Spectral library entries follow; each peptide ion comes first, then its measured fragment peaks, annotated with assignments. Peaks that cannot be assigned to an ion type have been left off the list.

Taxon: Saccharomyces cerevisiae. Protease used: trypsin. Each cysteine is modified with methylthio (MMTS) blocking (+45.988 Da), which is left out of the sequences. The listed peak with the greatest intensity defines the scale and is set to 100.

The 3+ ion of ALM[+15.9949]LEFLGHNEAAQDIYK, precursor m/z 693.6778
101.071 48 imm(Q)
110.072 53 imm(H)
120.081 100 imm(F)
129.103 51 y1-H2O
130.087 18 y1-NH3
136.076 54 imm(Y)
147.113 43 y1
157.134 87 a2
185.129 41 b2
233.131 18 int. LM[+15.9949]-CO
261.127 19 int. LM[+15.9949]
261.161 20 int. FL
310.177 39 y2
332.167 27 b3
623.297 21 y11^2
737.381 20 y6
753.376 29 y13^2
808.424 18 y7
817.898 27 y14^2
874.442 40 y15^2
937.458 16 y8
947.954 25 y16^2
1051.507 32 y9
1245.587 20 y11
Est. probability: 0.99

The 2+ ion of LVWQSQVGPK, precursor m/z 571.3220
101.071 6 imm(Q)
129.103 13 y1-H2O
130.087 5 y1-NH3
147.113 9 y1
159.092 76 imm(W)
185.166 82 a2
213.161 21 b2
244.168 8 y2
258.161 4 int. VW-CO
286.156 5 int. VW
301.189 32 y3
315.146 12 int. WQ
400.258 14 y4
456.735 13 y8-NH3^2
465.249 11 y8^2
528.315 7 y5
615.349 67 y6
725.400 8 y7-H2O
726.382 41 y7-NH3
743.408 54 y7
912.467 5 y8-NH3
929.488 100 y8
1028.557 9 y9
Est. probability: 0.99

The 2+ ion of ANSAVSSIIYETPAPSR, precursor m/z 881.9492
136.076 11 imm(Y)
175.120 13 y1
186.088 14 b2
202.083 7 int. NS
255.110 21 b3-H2O
273.120 19 b3
326.147 35 b4-H2O
327.128 11 b4-NH3
344.157 22 b4
359.205 12 y3
372.189 6 int. NSAV
415.231 7 a5
425.214 7 b5-H2O
443.228 11 b5
527.296 35 y5
628.344 38 y6
712.359 8 b8-H2O
757.387 28 y7
920.451 66 y8
1033.535 84 y9
1146.618 28 y10
1233.652 36 y11
1302.667 7 y12-H2O
1320.683 100 y12
1419.752 30 y13
Est. probability: 0.99